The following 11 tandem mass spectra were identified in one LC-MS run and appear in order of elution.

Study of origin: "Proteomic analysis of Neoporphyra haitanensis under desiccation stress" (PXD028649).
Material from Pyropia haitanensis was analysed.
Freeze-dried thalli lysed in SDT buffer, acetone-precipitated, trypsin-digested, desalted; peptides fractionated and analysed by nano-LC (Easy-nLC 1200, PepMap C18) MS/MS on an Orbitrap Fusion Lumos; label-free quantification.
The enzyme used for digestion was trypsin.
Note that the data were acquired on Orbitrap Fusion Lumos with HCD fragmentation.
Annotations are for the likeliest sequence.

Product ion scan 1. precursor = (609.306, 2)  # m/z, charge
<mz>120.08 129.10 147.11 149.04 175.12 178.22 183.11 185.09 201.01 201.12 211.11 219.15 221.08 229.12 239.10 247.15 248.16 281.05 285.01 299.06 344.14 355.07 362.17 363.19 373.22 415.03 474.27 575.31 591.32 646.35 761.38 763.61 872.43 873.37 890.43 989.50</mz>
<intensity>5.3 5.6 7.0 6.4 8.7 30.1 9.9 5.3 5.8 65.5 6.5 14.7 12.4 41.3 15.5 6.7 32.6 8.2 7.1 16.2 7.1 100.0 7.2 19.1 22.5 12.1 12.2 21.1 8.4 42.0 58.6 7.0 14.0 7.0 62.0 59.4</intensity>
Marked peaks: y1 at 175.12, y3 at 373.22, y4 at 474.27, y5 at 575.31, y6 at 646.35, y7 at 761.38, y8 at 890.43, y9 at 989.50, b2 at 229.12, b2-H2O at 211.11, a2 at 201.12
First choice: EVVEDATTPTR - 99%
Bonds covered: 8 of 10
Neutral mass: 1216.597 Da
Order taken from the database: E1-V2, P9-T10

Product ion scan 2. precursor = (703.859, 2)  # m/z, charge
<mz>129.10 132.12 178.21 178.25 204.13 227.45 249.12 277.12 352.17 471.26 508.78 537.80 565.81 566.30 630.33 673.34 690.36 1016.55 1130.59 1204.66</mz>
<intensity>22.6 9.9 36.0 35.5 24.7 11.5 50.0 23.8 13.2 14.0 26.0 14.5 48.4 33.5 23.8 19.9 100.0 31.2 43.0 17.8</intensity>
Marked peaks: y2 at 204.13, y6 at 690.36, y9 at 1016.55, y9^2 at 508.78, y11 at 1130.59, y11^2 at 565.81, y12^2 at 630.33, b2 at 277.12, y1-H2O at 129.10, y6-NH3 at 673.34, a2 at 249.12
First choice: FEGGPTKPFNQGK - 90%
Bonds covered: 5 of 12
Neutral mass: 1405.703 Da
Order taken from the database: P5-K7, P8-Q11, G12-K13

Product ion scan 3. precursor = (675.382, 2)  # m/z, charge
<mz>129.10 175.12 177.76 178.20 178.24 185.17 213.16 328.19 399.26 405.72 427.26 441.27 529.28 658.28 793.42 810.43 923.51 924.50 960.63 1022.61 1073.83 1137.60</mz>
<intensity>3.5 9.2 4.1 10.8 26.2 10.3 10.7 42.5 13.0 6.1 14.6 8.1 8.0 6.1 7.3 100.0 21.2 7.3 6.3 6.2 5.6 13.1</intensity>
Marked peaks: y1 at 175.12, y7 at 810.43, y7^2 at 405.72, y8 at 923.51, y10 at 1137.60, b2 at 213.16, b3 at 328.19, b4 at 427.26, a2 at 185.17, internal-LDVI at 441.27
First choice: VLDVIPSSVHQR - 90%
Bonds covered: 5 of 11
Neutral mass: 1348.749 Da
Order taken from the database: V1-L2, P6-Q11

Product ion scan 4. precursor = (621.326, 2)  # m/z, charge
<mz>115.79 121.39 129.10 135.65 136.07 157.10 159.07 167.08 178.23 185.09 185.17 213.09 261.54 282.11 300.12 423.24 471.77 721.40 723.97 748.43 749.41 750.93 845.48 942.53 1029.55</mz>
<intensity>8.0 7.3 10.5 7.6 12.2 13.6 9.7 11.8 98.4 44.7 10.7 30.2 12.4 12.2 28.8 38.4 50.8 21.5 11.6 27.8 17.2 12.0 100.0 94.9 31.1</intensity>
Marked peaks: y6 at 748.43, y7 at 845.48, y7^2 at 423.24, y8 at 942.53, y8^2 at 471.77, y9 at 1029.55, b2 at 213.09, b3 at 300.12, y1-H2O at 129.10, b3-H2O at 282.11, a2 at 185.09, immonium Y at 136.07
First choice: DPSPPPLEYVK - 90%
Bonds covered: 4 of 10
Neutral mass: 1240.637 Da
Order taken from the database: D1-P2, P6-K11

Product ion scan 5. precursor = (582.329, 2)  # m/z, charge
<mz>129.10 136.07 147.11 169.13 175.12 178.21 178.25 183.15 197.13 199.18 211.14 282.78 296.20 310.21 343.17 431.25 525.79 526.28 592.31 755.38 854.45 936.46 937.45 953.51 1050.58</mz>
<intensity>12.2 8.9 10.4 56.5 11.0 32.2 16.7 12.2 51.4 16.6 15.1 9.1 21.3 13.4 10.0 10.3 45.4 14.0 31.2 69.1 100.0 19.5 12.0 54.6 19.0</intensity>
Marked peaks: y1 at 147.11, y6 at 592.31, y7 at 755.38, y8 at 854.45, y9 at 953.51, y10 at 1050.58, y10^2 at 525.79, b2 at 211.14, b3 at 310.21, y1-H2O at 129.10, a2 at 183.15, internal-PV-CO at 169.13, internal-PV at 197.13, internal-PVV at 296.20, immonium Y at 136.07
First choice: IPVVYAMAATK - 99%
Bonds covered: 6 of 10
Neutral mass: 1162.643 Da
Order taken from the database: A6-T10

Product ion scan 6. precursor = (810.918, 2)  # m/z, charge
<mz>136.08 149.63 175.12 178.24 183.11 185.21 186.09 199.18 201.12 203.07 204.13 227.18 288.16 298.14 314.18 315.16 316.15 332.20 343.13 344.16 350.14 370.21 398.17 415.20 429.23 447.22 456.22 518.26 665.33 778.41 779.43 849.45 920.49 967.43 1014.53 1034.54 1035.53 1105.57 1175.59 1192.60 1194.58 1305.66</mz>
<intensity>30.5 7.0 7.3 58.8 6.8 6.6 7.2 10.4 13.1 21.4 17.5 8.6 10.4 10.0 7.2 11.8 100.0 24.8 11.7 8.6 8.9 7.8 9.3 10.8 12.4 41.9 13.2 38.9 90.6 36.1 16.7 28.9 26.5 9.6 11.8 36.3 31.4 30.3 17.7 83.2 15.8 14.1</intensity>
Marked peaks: y2 at 204.13, y3 at 332.20, y4 at 447.22, y5 at 518.26, y6 at 665.33, y7 at 778.41, y8 at 849.45, y9 at 920.49, y10 at 1034.54, y11 at 1105.57, y12 at 1192.60, y13 at 1305.66, b2 at 203.07, b3 at 316.15, b4 at 429.23, y3-H2O at 314.18, y3-NH3 at 315.16, b3-H2O at 298.14, a3 at 288.16, internal-AN at 186.09, internal-LL-CO at 199.18, internal-LS at 201.12, internal-LL at 227.18, internal-SANA at 344.16
First choice: SDLLSANAAIFADQGK - 99%
Bonds covered: 13 of 15
Neutral mass: 1619.821 Da
Order taken from the database: S1-D2, G15-K16

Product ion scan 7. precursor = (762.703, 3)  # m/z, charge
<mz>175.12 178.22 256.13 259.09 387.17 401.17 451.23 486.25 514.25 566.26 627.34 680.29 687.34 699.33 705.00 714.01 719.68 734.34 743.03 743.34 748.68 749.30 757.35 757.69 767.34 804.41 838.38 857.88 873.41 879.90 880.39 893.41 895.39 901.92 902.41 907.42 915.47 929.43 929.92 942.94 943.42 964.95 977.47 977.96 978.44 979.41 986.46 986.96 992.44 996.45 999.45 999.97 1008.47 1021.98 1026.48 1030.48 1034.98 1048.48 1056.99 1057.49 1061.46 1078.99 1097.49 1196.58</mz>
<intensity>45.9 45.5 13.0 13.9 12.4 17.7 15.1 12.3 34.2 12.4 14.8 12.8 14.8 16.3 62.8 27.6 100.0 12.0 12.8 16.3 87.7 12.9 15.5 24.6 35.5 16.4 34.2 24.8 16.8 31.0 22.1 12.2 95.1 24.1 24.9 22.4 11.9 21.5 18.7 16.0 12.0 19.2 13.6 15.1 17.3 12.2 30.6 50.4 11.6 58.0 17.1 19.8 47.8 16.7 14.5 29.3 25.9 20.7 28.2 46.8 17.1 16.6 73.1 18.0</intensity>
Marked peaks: y1 at 175.12, y3 at 451.23, y4 at 566.26, y5 at 680.29, y6 at 767.34, y7 at 838.38, y8 at 895.39, y9 at 996.45, y10 at 1097.49, y11 at 1196.58, b4 at 401.17, b5 at 514.25, b6 at 627.34, y9-H2O at 978.44, y9-NH3 at 979.41
First choice: AAEELIFGTSAVTTGASNDFER - 99%
Bonds covered: 13 of 21
Neutral mass: 2285.087 Da
Order taken from the database: A1-E4, F7-A11, F20-E21

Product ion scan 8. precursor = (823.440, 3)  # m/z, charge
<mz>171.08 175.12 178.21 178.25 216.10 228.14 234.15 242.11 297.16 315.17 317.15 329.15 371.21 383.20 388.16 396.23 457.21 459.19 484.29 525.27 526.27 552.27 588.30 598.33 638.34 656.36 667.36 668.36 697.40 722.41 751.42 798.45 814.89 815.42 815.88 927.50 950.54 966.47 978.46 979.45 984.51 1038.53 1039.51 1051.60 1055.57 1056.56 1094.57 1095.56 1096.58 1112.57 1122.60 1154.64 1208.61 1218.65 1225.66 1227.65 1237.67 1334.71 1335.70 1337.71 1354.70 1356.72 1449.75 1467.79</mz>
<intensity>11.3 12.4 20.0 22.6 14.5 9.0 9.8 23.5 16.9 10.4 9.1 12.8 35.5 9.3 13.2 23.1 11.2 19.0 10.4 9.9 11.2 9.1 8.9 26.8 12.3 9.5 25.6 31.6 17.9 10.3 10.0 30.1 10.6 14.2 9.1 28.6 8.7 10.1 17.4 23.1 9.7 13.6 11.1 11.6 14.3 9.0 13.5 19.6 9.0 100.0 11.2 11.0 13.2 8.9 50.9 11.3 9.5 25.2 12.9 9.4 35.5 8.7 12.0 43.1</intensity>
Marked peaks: y2 at 234.15, y3 at 371.21, y4 at 484.29, y5 at 598.33, y6 at 697.40, y7 at 798.45, y8 at 927.50, y9 at 1055.57, y10 at 1112.57, y11 at 1225.66, y12 at 1354.70, y13 at 1467.79, b6 at 588.30, b9 at 815.42, b14 at 1356.72, y9-NH3 at 1038.53, y10-H2O at 1094.57, y10-NH3 at 1095.56, y11-NH3 at 1208.61, y13-H2O at 1449.75, b3-H2O at 242.11, b4-H2O at 329.15, b5-H2O at 457.21, b11-NH3 at 984.51, b12-H2O at 1096.58, internal-SQ at 216.10, internal-TVN-H2O at 297.16, internal-TVN at 315.17
First choice: GTTSQIGGLSVLELGQETVNIHSK - 99%
Bonds covered: 14 of 23
Neutral mass: 2467.298 Da
Order taken from the database: G1-I6, G7-L9, S10-V11, S23-K24

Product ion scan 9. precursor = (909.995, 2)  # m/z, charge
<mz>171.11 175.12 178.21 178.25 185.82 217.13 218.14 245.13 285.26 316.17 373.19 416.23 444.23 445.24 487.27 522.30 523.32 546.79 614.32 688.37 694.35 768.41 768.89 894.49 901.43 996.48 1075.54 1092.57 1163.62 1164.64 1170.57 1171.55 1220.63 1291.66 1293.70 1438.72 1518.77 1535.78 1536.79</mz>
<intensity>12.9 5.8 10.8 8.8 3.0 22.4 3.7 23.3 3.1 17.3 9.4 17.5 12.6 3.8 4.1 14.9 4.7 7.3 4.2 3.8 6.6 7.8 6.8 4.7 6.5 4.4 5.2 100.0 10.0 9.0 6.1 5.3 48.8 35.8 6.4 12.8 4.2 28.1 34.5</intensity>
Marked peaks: y1 at 175.12, y4 at 522.30, y6 at 694.35, y10 at 1092.57, y10^2 at 546.79, y11 at 1163.62, y12 at 1220.63, y13 at 1291.66, y14 at 1438.72, y15 at 1535.78, y15^2 at 768.41, b2 at 171.11, y10-NH3 at 1075.54, y15-NH3 at 1518.77, b13-H2O at 1164.64, internal-PF-CO at 217.13, internal-PF at 245.13, internal-PFA at 316.17, internal-PFAG at 373.19, internal-PFAGA at 444.23, y15 13C at 1536.79
First choice: AVLPFAGAPTSLGDFTVR - 99%
Bonds covered: 10 of 17
Neutral mass: 1817.975 Da
Order taken from the database: A1-V2, P9-L12, G13-D14, F15-V17

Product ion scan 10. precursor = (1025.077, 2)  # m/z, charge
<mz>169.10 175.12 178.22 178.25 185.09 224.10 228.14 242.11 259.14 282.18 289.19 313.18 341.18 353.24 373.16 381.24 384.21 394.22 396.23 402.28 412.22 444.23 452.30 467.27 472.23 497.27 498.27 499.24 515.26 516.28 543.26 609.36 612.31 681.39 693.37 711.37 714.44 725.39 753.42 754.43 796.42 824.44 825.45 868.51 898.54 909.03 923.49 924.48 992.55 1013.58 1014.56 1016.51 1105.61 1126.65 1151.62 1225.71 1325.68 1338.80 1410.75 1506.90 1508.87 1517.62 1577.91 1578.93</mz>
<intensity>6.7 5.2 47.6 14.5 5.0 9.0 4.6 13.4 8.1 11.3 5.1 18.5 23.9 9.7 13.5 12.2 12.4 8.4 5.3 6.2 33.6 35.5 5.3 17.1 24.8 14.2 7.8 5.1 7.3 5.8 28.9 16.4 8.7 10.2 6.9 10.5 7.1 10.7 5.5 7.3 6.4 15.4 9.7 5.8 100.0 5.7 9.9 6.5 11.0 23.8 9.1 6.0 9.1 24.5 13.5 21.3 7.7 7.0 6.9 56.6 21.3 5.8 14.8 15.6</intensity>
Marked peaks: y3 at 289.19, y8 at 714.44, y10 at 898.54, y11 at 1013.58, y12 at 1126.65, y13 at 1225.71, y14 at 1338.80, y16 at 1506.90, y17 at 1577.91, b4 at 373.16, b5 at 472.23, b6 at 543.26, b9 at 824.44, b10 at 923.49, b12 at 1151.62, a5 at 444.23, internal-PSG-H2O at 224.10, internal-GVA at 228.14, internal-PSG at 242.11, internal-PAL at 282.18, internal-PSGV at 341.18, internal-PSGVA at 412.22, internal-PSGAAL at 497.27, internal-PALVLD at 609.36
First choice: MPSGVAPALVLDPSGAALLAAK - 90%
Bonds covered: 10 of 21
Neutral mass: 2048.139 Da
Order taken from the database: M1-G4, P7-A8, P13-S14, G15-L19, A20-K22

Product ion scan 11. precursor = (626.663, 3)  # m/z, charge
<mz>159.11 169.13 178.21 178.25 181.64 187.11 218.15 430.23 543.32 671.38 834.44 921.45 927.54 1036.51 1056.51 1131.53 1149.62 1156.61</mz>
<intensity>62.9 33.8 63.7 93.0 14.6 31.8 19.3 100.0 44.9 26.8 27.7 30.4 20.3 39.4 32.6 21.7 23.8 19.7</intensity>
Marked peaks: y2 at 218.15, y4 at 430.23, y5 at 543.32, y6 at 671.38, y7 at 834.44, y8 at 921.45, y9 at 1036.51, b2 at 187.11, a2 at 159.11
First choice: SVIGMIGALDSYQLPDAK - 90%
Bonds covered: 8 of 17
Neutral mass: 1876.967 Da
Order taken from the database: S1-V2, I3-L9, P15-D16, A17-K18